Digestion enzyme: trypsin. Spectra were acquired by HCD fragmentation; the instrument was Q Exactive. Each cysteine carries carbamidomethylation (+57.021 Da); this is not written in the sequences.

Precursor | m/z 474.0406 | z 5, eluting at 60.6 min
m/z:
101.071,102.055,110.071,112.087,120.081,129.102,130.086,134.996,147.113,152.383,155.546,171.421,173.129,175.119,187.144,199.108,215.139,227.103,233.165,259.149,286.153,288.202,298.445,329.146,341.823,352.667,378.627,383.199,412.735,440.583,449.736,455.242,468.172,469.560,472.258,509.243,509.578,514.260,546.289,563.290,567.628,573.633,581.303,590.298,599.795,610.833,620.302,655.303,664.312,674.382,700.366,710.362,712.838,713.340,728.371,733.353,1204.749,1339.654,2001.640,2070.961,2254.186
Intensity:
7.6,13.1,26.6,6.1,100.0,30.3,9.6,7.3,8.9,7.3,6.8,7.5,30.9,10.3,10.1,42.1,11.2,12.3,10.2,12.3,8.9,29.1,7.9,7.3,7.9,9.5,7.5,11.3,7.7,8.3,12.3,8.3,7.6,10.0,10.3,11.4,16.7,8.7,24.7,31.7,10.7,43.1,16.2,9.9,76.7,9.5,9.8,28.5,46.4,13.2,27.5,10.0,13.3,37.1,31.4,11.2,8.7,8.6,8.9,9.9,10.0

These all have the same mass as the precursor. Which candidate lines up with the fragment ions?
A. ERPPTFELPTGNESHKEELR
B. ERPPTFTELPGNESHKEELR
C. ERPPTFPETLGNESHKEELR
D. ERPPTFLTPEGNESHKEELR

D, which is ERPPTFLTPEGNESHKEELR. The counts of b and y ions that match are 12 for A, 12 for B, 12 for C and 15 for D.

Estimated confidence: 99%
Explained peaks: 120.081 is F immonium, 599.795 is y10++, 664.312 is y11++, 199.108 is PT internal, 563.290 is b5-H2O, 728.371 is b6, 288.202 is y2, 655.303 is y11-H2O++, 110.071 is H immonium, 546.289 is y4, 509.578 is y13+++ 13C, 581.303 is b5, 712.838 is y12++, 674.382 is y5, 102.055 is a1, 227.103 is PE internal, 449.736 is y7++, 509.243 is y13+++, 383.199 is b3, 215.139 is LT internal, 175.119 is y1, 187.144 is LT-CO internal, 710.362 is b6-H2O, 286.153 is b2, 514.260 is y8++, 1339.654 is b12, 112.087 is R-NH3 immonium